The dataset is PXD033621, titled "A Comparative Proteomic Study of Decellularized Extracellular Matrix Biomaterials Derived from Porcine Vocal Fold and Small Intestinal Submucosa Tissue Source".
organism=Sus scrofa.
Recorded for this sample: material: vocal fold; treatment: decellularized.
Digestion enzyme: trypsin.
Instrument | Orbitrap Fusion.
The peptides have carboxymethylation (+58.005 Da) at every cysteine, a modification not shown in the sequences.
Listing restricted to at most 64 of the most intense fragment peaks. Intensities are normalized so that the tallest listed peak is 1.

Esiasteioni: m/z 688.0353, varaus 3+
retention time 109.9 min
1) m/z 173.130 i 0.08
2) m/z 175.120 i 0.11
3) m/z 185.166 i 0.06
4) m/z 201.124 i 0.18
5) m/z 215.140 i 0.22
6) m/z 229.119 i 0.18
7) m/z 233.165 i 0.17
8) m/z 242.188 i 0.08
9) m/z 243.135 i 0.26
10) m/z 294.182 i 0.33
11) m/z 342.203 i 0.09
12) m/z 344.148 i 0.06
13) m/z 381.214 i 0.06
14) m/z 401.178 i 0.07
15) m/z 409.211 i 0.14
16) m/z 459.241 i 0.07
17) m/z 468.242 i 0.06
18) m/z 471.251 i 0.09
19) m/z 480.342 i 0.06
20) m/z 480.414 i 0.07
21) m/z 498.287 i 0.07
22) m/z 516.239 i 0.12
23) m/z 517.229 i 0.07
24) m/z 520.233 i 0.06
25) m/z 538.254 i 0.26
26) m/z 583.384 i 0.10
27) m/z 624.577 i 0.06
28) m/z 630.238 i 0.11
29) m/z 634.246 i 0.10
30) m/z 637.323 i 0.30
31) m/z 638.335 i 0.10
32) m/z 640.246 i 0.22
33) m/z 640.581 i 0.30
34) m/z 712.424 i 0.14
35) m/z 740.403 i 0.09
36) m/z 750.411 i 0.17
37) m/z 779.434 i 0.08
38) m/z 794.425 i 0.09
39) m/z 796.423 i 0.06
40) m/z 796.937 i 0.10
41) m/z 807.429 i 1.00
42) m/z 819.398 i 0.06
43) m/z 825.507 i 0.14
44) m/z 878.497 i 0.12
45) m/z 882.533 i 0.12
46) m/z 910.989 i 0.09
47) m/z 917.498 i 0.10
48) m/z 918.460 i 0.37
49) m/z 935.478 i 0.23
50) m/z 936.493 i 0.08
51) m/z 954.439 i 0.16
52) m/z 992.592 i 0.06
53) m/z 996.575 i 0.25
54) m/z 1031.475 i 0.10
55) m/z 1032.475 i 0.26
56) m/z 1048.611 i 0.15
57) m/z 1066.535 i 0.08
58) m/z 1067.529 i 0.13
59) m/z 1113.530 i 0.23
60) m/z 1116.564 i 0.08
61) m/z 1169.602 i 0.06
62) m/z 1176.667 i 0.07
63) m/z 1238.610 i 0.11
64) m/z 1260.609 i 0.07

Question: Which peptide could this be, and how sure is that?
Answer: LKLEVELGNMQGLVEDFK [0.99]

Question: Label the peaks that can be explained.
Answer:
294.18: y(2) +FK
409.21: y(3) +D
538.25: y(4) +E
637.32: y(5) +V
750.41: y(6) +L
807.43: y(7) +G
935.48: y(8) +Q
468.24: y(8) 2+
1066.54: y(9) +M
242.19: b(2) +LK
583.38: b(5) +LEV
712.42: b(6) +E
825.51: b(7) +L
882.53: b(8) +G
996.58: b(9) +N
918.46: y(8)-NH3
459.24: y(8)-H2O 2+
201.12: EV-CO internal
215.14: LE-CO internal
229.12: EV internal
243.14: LE internal
342.20: LEV internal
344.15: VED internal
471.25: LEVE internal

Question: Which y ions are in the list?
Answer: y2, y3, y4, y5, y6, y7, y8 and y9.

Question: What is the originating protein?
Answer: Keratin, type II cytoskeletal 8 (KRT4, A0A8D0U081), residues 145 to 162 (other genes whose proteins hold it: 8).

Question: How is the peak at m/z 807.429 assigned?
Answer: m/z 807.429, ion y(7), the last 7 residues (GLVEDFK), charge 1+.

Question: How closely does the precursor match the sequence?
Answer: Error in ppm: +1.2 (calculated m/z 688.0345).